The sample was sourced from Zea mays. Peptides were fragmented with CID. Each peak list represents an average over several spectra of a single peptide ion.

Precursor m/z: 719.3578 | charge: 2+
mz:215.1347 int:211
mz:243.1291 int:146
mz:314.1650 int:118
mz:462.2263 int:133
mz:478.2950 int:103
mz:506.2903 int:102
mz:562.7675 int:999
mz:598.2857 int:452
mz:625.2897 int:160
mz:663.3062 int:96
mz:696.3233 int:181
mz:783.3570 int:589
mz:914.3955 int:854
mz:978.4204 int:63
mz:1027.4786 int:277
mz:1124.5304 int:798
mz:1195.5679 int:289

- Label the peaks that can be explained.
  462.2263 y3 +WEK; 625.2897 y4 +Y; 696.3233 y5 +A; 783.3570 y6 +S; 914.3955 y7 +M; 1027.4786 y8 +I; 1124.5304 y9 +P; 562.7675 y9++; 1195.5679 y10 +A; 598.2857 y10++; 243.1291 b2 +EI; 314.1650 b3 +A; 506.2903 b5-H2O; 215.1347 a2; 663.3062 int PIMSAY

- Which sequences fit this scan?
  EIAPIMSAYWEK (confidence 0.99)

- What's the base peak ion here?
  Peak at m/z 562.7675, assigned y9++: the last 9 residues (PIMSAYWEK), charge 2+.